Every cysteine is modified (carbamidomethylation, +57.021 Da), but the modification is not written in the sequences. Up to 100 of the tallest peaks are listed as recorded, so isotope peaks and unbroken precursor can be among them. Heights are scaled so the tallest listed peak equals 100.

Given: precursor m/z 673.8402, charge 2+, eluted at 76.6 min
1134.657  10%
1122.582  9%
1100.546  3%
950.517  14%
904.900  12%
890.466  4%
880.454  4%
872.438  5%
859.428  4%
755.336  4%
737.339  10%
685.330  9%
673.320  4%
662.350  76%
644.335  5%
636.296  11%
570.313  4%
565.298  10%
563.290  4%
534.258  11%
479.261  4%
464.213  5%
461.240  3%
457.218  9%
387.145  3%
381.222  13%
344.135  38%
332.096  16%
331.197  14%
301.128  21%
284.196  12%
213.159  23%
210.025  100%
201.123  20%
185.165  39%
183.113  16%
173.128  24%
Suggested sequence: [+43.0058]-YHILDPPSAYK
Probability correct: 85%
Close rivals: none of these, probability 15%
PTMs: carbamylation on the N-terminus
Formula: C63H91N15O18
Error: -0.6 ppm
Share of listed intensity explained: 29%
Backbone bonds with an ion: 4 of 10
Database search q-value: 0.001
Protein match: Complement factor H (cfhl5, A0ABM3CBB4)
Precursor neutral mass: 1345.666 Da
Peak assignments: 344.135: b2+, 457.218: b3+, 479.261: int(HILD), 565.298: y5+, 644.335: y6-H2O+, 662.350: y6+, 685.330: b5+, 890.466: y8+, 1122.582: y10-H2O+

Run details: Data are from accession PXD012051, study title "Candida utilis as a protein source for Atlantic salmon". Material from Salmo salar was analysed. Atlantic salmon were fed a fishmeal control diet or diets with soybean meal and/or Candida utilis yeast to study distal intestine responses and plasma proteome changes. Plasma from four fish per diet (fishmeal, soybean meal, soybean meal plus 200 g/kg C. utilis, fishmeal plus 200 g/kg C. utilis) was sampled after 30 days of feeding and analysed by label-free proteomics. Sample details: material: blood plasma. The peptides come from proteins digested with trypsin. Analysis was carried out on Q Exactive.